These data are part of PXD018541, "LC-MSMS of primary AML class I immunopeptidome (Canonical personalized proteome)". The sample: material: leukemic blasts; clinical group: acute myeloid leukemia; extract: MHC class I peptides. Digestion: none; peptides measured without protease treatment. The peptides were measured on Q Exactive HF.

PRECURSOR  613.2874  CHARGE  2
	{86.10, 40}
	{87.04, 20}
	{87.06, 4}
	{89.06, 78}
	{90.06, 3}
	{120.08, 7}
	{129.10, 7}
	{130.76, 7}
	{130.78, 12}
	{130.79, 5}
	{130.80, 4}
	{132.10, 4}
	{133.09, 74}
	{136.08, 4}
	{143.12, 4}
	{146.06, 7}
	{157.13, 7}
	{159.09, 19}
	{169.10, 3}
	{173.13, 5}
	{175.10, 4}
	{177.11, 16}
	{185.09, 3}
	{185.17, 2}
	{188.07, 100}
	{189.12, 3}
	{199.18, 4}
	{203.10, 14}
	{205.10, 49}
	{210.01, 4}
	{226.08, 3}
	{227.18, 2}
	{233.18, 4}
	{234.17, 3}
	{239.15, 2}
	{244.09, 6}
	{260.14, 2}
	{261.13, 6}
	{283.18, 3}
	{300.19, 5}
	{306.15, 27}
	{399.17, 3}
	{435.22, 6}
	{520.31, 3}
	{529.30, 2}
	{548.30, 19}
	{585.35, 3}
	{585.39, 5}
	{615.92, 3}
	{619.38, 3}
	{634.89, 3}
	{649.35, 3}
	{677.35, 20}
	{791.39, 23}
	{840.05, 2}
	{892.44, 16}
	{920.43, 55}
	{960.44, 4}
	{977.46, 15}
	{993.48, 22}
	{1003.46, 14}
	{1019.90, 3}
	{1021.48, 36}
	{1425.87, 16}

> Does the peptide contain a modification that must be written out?
The answer is no.

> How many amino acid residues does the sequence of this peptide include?
The peptide is 9 residues long.

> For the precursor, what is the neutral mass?
Mass (neutral) 1224.560 Da, computed as (m/z − 1.00728) × 2.

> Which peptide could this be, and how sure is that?
RMFLENETW (near certain, 99%)

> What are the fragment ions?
{"y1": 205.10, "y2": 306.15, "b3": 435.22, "b4": 548.30, "b5": 677.35, "b6": 791.39, "b7": 920.43, "b8": 1021.48, "b8-H2O": 1003.46, "a4": 520.31, "a5": 649.35, "a7": 892.44, "a8": 993.48, "immonium L/I": 86.10, "immonium N": 87.06, "immonium F": 120.08, "immonium W": 159.09}

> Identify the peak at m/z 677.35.
m/z 677.35 = b5; the first 5 residues (RMFLE), charge 1+.

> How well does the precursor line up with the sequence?
Error +0.4 ppm vs. calculated m/z 613.2871.

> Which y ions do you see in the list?
y1 and y2.